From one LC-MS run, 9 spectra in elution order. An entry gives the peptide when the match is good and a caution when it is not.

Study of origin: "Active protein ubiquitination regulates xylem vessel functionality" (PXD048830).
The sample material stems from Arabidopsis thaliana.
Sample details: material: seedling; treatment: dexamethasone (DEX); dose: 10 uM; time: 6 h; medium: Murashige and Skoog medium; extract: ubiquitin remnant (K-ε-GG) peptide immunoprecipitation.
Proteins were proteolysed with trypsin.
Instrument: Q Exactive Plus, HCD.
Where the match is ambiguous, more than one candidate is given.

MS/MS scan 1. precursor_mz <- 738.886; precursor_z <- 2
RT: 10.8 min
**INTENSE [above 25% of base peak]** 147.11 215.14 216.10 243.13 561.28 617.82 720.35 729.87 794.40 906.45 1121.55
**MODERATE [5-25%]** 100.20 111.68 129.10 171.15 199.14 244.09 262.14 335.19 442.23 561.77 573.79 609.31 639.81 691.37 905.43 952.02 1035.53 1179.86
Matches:
1. ELISQSQNK(gg)STK	90%
Ion assignments: {"147.11": "y1", "335.19": "y3", "691.37": "y5", "906.45": "y7", "1121.55": "y9", "561.28": "y9++", "617.82": "y10++", "243.13": "b2", "129.10": "y1-H2O", "609.31": "y10-NH3++", "215.14": "a2", "729.87": "precursor-H2O++", "216.10": "internal SQ"}

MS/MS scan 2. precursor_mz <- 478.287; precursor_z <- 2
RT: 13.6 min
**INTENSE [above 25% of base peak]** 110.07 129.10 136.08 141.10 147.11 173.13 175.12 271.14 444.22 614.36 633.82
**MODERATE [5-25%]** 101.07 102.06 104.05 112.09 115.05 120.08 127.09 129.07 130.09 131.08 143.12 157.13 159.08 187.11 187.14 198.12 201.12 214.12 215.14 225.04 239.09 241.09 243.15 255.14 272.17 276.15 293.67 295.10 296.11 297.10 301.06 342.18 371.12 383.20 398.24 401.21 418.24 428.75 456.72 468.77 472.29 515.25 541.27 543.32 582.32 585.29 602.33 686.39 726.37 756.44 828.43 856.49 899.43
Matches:
1. VK(gg)AASLPR	95%
Ion assignments: {"175.12": "y1", "272.17": "y2", "472.29": "y4", "543.32": "y5", "614.36": "y6", "856.49": "y7", "428.75": "y7++", "255.14": "y2-NH3", "112.09": "Imm-R-NH3"}

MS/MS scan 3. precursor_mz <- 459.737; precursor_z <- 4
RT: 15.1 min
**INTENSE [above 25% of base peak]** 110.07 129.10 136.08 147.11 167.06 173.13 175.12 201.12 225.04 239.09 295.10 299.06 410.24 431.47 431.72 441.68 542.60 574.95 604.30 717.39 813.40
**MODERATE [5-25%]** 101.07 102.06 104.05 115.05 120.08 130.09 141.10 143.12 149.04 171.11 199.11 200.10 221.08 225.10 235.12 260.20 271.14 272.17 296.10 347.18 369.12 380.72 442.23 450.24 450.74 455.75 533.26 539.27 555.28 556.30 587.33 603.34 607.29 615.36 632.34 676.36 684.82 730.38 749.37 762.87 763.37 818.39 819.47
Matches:
1. IPTGVHEEDKDTK(gg)PR	95%
Ion assignments: {"175.12": "y1", "272.17": "y2", "615.36": "y4", "730.38": "y5", "684.82": "y10++", "762.87": "y12++", "813.40": "y13++", "542.60": "y13+++", "574.95": "y14+++", "431.47": "y14++++", "607.29": "y9-H2O++", "587.33": "b6-H2O", "102.06": "Imm-E", "110.07": "Imm-H", "431.72": "y14++++ isotope", "763.37": "y12++ isotope"}

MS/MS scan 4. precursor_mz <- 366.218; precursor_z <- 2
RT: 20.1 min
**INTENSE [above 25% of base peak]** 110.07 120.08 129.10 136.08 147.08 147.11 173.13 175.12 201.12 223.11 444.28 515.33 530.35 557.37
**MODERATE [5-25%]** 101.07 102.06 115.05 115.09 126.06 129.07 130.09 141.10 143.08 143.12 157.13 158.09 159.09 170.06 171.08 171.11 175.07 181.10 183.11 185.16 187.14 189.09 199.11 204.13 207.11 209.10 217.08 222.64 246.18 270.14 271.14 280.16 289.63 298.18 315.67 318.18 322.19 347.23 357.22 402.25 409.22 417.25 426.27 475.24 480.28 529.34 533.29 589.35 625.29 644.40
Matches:
1. SSLPTVK	95%
Ion assignments: {"147.11": "y1", "246.18": "y2", "347.23": "y3", "444.28": "y4", "222.64": "y4++", "557.37": "y5", "644.40": "y6", "175.07": "b2", "129.10": "y1-H2O", "130.09": "y1-NH3", "426.27": "y4-H2O", "270.14": "b3-H2O", "147.08": "a2", "357.22": "precursor-H2O++", "280.16": "internal SLP-H2O", "298.18": "internal SLP"}

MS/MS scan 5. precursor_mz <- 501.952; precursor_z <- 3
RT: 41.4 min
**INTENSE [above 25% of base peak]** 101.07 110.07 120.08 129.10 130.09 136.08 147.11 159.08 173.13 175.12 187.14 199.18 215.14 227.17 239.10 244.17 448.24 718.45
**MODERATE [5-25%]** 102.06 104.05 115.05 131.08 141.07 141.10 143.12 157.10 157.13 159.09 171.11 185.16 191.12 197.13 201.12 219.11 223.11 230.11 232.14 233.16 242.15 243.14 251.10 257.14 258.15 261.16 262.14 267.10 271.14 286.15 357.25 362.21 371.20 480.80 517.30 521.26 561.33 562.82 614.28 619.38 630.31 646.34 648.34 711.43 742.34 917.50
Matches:
1. TGTLTLNK(gg)LSVDK	85%
Ion assignments: {"147.11": "y1", "262.14": "y2", "448.24": "y4", "917.50": "y7", "159.08": "b2", "129.10": "y1-H2O", "130.09": "y1-NH3", "141.07": "b2-H2O", "131.08": "a2"}

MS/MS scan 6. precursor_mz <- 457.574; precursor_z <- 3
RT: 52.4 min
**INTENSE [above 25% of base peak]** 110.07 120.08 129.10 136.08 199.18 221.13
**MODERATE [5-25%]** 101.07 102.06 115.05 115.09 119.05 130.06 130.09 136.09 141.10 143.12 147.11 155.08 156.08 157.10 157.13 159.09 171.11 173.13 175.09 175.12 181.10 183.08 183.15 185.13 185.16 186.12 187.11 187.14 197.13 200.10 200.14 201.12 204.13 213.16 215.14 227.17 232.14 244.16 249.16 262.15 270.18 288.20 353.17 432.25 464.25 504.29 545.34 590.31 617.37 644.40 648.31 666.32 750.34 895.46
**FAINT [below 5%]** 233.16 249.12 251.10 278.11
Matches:
1. AQLYDYLK(gg)SR	90%
Ion assignments: {"175.12": "y1", "262.15": "y2", "504.29": "y3", "617.37": "y4", "895.46": "y6", "200.10": "b2", "183.08": "b2-NH3", "101.07": "Imm-Q", "136.08": "Imm-Y"}

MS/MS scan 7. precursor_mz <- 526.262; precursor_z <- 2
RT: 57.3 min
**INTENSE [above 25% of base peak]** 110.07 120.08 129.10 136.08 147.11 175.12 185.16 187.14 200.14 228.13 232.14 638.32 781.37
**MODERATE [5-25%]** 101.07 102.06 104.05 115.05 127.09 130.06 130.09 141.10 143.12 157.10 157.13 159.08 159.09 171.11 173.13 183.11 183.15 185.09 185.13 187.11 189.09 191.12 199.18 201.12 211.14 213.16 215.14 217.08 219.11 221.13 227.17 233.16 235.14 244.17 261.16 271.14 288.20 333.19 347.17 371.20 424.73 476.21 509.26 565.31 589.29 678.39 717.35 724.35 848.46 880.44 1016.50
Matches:
1. NGVYK(gg)DGGK	50%
Ion assignments: {"147.11": "y1", "261.16": "y3", "781.37": "y6", "880.44": "y7", "271.14": "b3", "129.10": "y1-H2O", "130.09": "y1-NH3", "187.11": "y2-NH3", "136.08": "Imm-Y"}

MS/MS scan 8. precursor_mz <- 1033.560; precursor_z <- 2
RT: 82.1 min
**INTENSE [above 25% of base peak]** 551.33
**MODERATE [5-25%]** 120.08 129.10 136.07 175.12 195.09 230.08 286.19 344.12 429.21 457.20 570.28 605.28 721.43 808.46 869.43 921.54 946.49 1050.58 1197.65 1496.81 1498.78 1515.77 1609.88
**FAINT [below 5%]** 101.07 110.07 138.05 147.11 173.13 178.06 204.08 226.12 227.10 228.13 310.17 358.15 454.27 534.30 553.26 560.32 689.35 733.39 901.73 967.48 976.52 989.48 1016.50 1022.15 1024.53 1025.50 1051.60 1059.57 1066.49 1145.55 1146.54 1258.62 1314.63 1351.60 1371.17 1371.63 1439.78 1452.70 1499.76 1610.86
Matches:
1. DNNLLGTFELK(gg)GIPPAPR	45%
Ion assignments: {"175.12": "y1", "1439.78": "y12", "1496.81": "y13", "1609.88": "y14", "230.08": "b2", "344.12": "b3", "457.20": "b4", "570.28": "b5", "946.49": "b17++", "553.26": "b5-NH3", "429.21": "a4", "1024.53": "precursor-H2O++", "120.08": "Imm-F"}

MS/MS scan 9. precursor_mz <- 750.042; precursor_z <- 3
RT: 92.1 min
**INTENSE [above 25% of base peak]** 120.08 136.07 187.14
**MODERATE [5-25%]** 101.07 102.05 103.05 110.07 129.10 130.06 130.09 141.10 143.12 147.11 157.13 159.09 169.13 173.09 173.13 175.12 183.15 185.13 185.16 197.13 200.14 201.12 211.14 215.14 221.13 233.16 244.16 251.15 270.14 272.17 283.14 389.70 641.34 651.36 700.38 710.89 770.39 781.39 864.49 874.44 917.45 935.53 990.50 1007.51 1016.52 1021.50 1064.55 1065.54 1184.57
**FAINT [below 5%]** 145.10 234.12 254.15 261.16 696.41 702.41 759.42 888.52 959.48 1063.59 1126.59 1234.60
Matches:
1. FHPIFQFFYFDSVESLPK	90%
Ion assignments: {"147.11": "y1", "244.16": "y2", "759.42": "y7", "874.44": "y8", "1021.50": "y9", "1184.57": "y10", "770.39": "b6", "917.45": "b7", "1064.55": "b8", "129.10": "y1-H2O", "130.09": "y1-NH3", "173.13": "internal SL-CO", "183.15": "internal PI-CO", "201.12": "internal SL", "211.14": "internal PI", "233.16": "internal IF-CO", "261.16": "internal IF", "101.07": "Imm-Q", "102.05": "Imm-E", "110.07": "Imm-H", "120.08": "Imm-F", "136.07": "Imm-Y", "1065.54": "b8 isotope"}